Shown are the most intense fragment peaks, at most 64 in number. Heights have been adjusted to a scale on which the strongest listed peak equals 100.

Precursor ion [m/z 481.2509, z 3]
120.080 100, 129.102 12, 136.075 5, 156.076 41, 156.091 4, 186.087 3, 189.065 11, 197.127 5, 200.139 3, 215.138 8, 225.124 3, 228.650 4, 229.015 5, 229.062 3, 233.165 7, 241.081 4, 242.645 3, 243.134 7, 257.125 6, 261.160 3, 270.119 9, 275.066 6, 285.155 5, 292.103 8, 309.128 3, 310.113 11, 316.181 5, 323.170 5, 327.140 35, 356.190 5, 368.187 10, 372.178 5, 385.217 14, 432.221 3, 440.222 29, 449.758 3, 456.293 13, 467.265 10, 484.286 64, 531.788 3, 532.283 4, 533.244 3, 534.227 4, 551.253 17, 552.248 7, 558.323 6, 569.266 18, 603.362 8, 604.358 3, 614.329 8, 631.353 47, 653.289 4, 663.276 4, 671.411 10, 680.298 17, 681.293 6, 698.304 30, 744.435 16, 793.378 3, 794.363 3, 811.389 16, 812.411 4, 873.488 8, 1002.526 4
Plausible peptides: {"KAGQVFLEELGNH": "99%"}
Formula: C64H100N18O20
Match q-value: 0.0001
From protein: 2',3'-cyclic-nucleotide 3'-phosphodiesterase (CNP, P09543)
Species: Homo sapiens
Neutral mass: 1440.731 Da
Stretches of unproven order: K1-A2, G3-Q4
Ions assigned:
120.080 100 (b3-18^2+), 129.102 12 (unknown), 136.075 5 (unknown), 156.076 41 (y1), 156.091 4 (unknown), 186.087 3 (int(GQ)), 189.065 11 (unknown), 197.127 5 (unknown), 200.139 3 (b2), 215.138 8 (int(LE-28)), 225.124 3 (int(LE-18)), 228.650 4 (unknown), 229.015 5 (unknown), 229.062 3 (unknown), 233.165 7 (int(FL-28)), 241.081 4 (unknown), 242.645 3 (b5^2+), 243.134 7 (int(LE)), 257.125 6 (int(AGQ)), 261.160 3 (int(FL)), 270.119 9 (y2), 275.066 6 (unknown), 285.155 5 (int(GQV)), 292.103 8 (unknown), 309.128 3 (y3-18), 310.113 11 (y3-17), 316.181 5 (b6^2+), 323.170 5 (unknown), 327.140 35 (y3), 356.190 5 (int(AGQV)), 368.187 10 (b4-17), 372.178 5 (int(LEE)), 385.217 14 (b4), 432.221 3 (int(GQVF)), 440.222 29 (y4), 449.758 3 (unknown), 456.293 13 (a5), 467.265 10 (b5-17), 484.286 64 (b5), 531.788 3 (unknown), 532.283 4 (unknown), 533.244 3 (unknown), 534.227 4 (unknown), 551.253 17 (y5-18), 552.248 7 (unknown), 558.323 6 (unknown), 569.266 18 (y5), 603.362 8 (a6), 604.358 3 (unknown), 614.329 8 (b6-17), 631.353 47 (b6), 653.289 4 (unknown), 663.276 4 (unknown), 671.411 10 (unknown), 680.298 17 (y6-18), 681.293 6 (unknown), 698.304 30 (y6), 744.435 16 (b7), 793.378 3 (y7-18), 794.363 3 (y7-17), 811.389 16 (y7), 812.411 4 (unknown), 873.488 8 (b8), 1002.526 4 (b9)

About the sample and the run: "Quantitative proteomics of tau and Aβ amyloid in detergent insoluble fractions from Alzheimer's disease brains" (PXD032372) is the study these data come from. The sample was obtained from Homo sapiens. Sarkosyl-insoluble pellets from frontal cortex of Alzheimer's disease brains were analysed by quantitative proteomics to measure amyloid-beta and tau peptides and their modifications. All runs are from AD brains; there is no control group. Conditions of this sample: material: frontal cortex; clinical group: Alzheimer's disease. Enzyme: Lys-N. The instrument in this experiment was Orbitrap Eclipse; ions were fragmented by HCD.